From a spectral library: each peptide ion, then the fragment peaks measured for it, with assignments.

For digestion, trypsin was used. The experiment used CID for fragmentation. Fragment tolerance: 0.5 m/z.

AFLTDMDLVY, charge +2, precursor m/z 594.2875
182.11,6 y1
281.24,3 y2
328.20,4
394.27,2 y3
395.37,2
433.25,3 b4
448.33,1
481.28,2
494.63,2
500.58,1
503.85,8
509.35,11 y4
523.03,1
530.40,2
537.45,1
539.58,1
548.25,4 b5
557.35,1
565.45,1
566.35,1
575.36,1
576.43,4
577.41,2
580.29,1
582.39,1
585.50,3 p-H2O^2+
640.35,3 y5
641.65,1
657.23,2
657.90,2
661.30,2
666.44,1
667.38,1
672.94,1
675.71,1
679.34,30 b6
692.78,3
693.94,1
700.22,1
704.63,1
714.66,1
716.85,1
720.70,2
725.12,1
744.04,1
755.49,2 y6
776.65,1
794.44,5 b7
801.86,1
856.56,4 y7
889.37,2
907.46,18 b8
969.44,1
988.46,5 b9-H2O
1006.49,100 b9
1007.30,4 b9 M+1
Probability: 0.99

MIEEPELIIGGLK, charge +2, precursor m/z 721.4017
217.06,9 a2
241.04,2
245.05,8 b2
259.00,4
319.24,2
356.16,2
363.17,5
372.16,4
373.25,2
374.16,16 b3 or y4
378.19,2
407.17,4
408.20,3
451.21,4
452.17,2
467.21,2
470.36,11 y9^2+ or y5-NH3
475.21,3 a4
487.33,12 y5
495.36,2
496.23,2
503.20,20 b4
504.23,2 b4 M+1
513.21,2
539.35,2
545.34,4
546.34,2
580.24,3
583.16,2
590.17,3
599.39,6 y11^2+
600.42,7 y6
601.32,4
602.29,3
606.43,4
655.95,5 y12^2+
657.26,8
658.32,7
693.43,3
703.25,35
704.28,26
711.64,5
712.67,4
713.52,3
842.47,6
843.51,2
844.43,2
901.51,8
902.56,2
939.59,100 y9
940.59,29 y9 M+1
955.47,6 b8
956.51,2 b8 M+1
974.71,2
1064.52,3
1068.60,32 y10
1069.61,11 y10 M+1
1179.75,3 y11-H2O
1197.68,42 y11
1198.67,14 y11 M+1
1211.65,4
1212.77,2
1295.80,2
1310.82,2
Probability: 0.99

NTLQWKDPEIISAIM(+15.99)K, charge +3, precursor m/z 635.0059
329.20,6 b3
333.14,4
396.38,6 y7^2+
407.29,9 y3
467.33,26
478.29,13 y4
508.30,5
509.41,24 y9^2+
542.08,5
547.41,7
556.72,16 b9^2+
557.39,6
560.16,4
565.28,47 y5
566.30,11 y5 M+1
597.07,6
599.18,6
604.52,13 b10-H2O^2+
613.33,49 b10^2+
613.97,22
616.34,5
617.24,9
623.16,15
623.84,7
625.69,7
626.38,13
628.59,15
629.23,24 p-H2O^3+
659.16,7
660.72,5
661.55,9
670.01,45 b11^2+
678.38,44 y6
679.46,7 y6 M+1
704.81,5
710.48,7
713.55,14 b12^2+
714.80,9
723.67,19
724.46,12
739.83,19 b13-H2O^2+
746.33,7
749.17,7 b13^2+
761.35,7
779.22,9
779.95,5
788.11,48 y13^2+
791.37,10 y7
813.20,4
821.50,33
829.82,8
837.76,8
844.73,44 y14^2+
846.50,100
847.77,5
860.53,13
870.39,12
879.12,29 b15^2+
879.92,7
886.39,14 b7
933.59,6
971.33,12
1112.40,7 b9
1113.31,5 b9 M+1
Probability: 0.99

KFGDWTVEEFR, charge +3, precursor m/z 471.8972
175.14,4 y1
290.64,9 y4^2+
307.33,3
309.52,2
322.15,6 y2
331.41,4
340.24,24 y5^2+
345.58,4
354.32,4
359.34,5
368.28,10 b6^2+
369.29,2
388.23,2
390.62,3
394.87,5
402.96,2
403.67,10
404.32,2
407.49,3
408.73,47 b7-H2O^2+
414.47,2
417.75,20 b7^2+
426.92,9
427.98,2
436.35,2
443.35,2
451.14,21 y3
452.13,2 y3 M+1
453.27,5
454.18,8
455.12,3
457.05,4
459.77,12
460.67,3
462.48,6
463.30,4
482.26,4 b8^2+
516.41,2
524.20,5
538.06,2
546.77,5 b9^2+
555.67,2
561.85,28
569.48,2
576.24,2
580.27,100 y4
581.29,14 y4 M+1
606.07,8
634.03,30
634.99,5
636.11,2
643.62,2
679.35,16 y5
680.43,3 y5 M+1
688.30,11
689.44,2
698.67,2
706.40,3
717.29,12 b6-H2O
718.38,2 b6-H2O M+1
735.38,23 b6
736.42,5 b6 M+1
834.43,8 b7
835.45,3 b7 M+1
Probability: 0.99

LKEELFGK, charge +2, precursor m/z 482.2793
186.24,3 y2-H2O
197.22,6
204.07,2
225.24,1
242.28,12 b2
283.09,2
311.02,1
351.34,6 y3
353.34,2
371.40,6 b3
374.48,2
376.00,2
382.97,1
403.73,2
407.54,1
415.43,1
417.26,2
422.78,1
425.75,29 y7^2+
430.30,7
438.67,1
440.55,2
446.36,1
449.92,17
451.21,1
454.37,2
455.48,1
462.92,1
464.26,15 y4
464.94,7
466.85,1
467.96,2
470.05,4
473.07,37 p-H2O^2+
474.01,12
475.87,6
490.22,4
500.46,2
551.10,1
559.33,1
572.89,3
593.40,10 y5
595.30,2 b5-H2O
603.48,1
613.35,2 b5
629.37,4
652.43,6
704.34,5 y6-H2O
722.37,100 y6
723.34,2 y6 M+1
742.38,1
760.45,7 b6
799.51,1
816.62,2
817.49,4 b7
835.27,3
850.32,4
Probability: 0.99